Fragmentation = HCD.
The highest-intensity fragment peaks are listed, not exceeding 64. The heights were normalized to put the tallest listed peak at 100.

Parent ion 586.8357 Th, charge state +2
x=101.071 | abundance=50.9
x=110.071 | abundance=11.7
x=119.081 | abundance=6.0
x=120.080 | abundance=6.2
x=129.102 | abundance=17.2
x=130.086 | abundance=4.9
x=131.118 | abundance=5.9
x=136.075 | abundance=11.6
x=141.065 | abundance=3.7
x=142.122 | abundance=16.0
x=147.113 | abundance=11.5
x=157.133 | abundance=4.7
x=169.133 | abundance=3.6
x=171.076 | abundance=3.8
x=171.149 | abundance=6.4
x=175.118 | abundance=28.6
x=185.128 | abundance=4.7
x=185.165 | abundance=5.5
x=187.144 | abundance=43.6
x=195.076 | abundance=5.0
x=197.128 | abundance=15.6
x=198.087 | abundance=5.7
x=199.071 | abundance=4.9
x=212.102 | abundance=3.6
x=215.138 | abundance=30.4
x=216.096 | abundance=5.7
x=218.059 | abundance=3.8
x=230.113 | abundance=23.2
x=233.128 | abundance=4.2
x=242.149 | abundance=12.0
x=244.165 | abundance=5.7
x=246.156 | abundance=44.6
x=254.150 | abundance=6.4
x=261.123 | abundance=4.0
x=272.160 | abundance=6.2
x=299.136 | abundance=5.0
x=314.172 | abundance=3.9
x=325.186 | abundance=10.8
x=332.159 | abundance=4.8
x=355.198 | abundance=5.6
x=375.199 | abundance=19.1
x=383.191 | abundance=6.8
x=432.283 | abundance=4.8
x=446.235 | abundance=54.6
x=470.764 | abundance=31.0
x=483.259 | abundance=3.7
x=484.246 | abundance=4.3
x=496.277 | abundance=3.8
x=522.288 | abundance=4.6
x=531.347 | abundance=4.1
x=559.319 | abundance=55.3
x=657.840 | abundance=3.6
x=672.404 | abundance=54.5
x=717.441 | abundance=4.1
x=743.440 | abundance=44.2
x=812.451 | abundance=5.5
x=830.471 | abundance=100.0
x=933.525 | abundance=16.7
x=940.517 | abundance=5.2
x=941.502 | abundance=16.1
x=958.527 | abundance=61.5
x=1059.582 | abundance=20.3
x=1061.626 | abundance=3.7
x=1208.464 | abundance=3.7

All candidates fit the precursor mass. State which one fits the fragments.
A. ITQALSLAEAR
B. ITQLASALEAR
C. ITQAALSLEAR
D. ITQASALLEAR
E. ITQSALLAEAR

Pick E, ITQSALLAEAR. Matched b and y ions: 9 for A, 8 for B, 7 for C, 8 for D and 11 for E.

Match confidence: 99%
Annotated peaks: 101.07: Imm-Q; 157.13: int(AL-CO); 175.12: y1; 185.13: int(AL); 187.14: a2; 197.13: b2-H2O; 198.09: int(QS-H2O); 212.10: int(TQ-H2O); 215.14: b2; 216.10: int(QS); 230.11: int(TQ); 246.16: y2; 254.15: int(SAL-H2O); 272.16: int(SAL); 314.17: int(LAE); 325.19: b3-H2O; 375.20: y3; 446.24: y4; 470.76: y9-H2O++; 483.26: b5-H2O; 559.32: y5; 672.40: y6; 743.44: y7; 830.47: y8; 940.52: y9-H2O; 941.50: y9-NH3; 958.53: y9; 1059.58: y10